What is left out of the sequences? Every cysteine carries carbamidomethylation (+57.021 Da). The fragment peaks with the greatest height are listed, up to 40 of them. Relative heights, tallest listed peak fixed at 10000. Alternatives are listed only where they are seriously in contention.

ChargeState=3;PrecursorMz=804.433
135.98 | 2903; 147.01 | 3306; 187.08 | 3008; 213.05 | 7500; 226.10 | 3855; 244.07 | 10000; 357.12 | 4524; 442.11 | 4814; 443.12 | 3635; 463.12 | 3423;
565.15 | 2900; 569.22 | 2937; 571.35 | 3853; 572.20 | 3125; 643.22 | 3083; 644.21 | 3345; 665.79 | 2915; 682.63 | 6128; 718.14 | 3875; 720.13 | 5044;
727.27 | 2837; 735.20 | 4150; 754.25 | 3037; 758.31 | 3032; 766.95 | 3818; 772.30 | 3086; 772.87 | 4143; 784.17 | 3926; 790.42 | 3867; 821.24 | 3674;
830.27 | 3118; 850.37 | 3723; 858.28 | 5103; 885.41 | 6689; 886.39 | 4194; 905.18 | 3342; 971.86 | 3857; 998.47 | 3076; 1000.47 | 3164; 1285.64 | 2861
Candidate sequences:
  KSENIAEILEEGTYHVQILPK - 0.99
Modified residues: none; Elemental formula: C108H175N27O35; Matched intensity: 42%; Cleavages seen: 9 of 20; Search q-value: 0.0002; Source protein: Peptidase-like (Tery_1974, Q113U9); Protein positions: 1075-1095; Taxon: Trichodesmium erythraeum
Annotation:
| m/z | ion |
|---|---|
| 147.01 | y1 |
| 244.07 | y2 |
| 357.12 | y3 |
| 643.22 | b6 |
| 772.30 | b7 |
| 885.41 | b8 |
| 998.47 | b9 |
| 858.28 | b15 2+ |
| 971.86 | b17 2+ |
| 226.10 | y2-H2O |
| 569.22 | y10-H2O 2+ |
| 442.11 | b4-NH3 |
| 754.25 | b7-H2O |
| 1285.64 | a12 |
| 135.98 | Y immonium |
| 886.39 | b8 iso1 |

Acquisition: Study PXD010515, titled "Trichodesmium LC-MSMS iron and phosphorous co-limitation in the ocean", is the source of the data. Species of origin: Trichodesmium erythraeum IMS101. Conditions of this sample: strain: IMS101. Digestion protease: trypsin. The instrument was Orbitrap Fusion. Expect fragment mass errors of up to 0.5 m/z.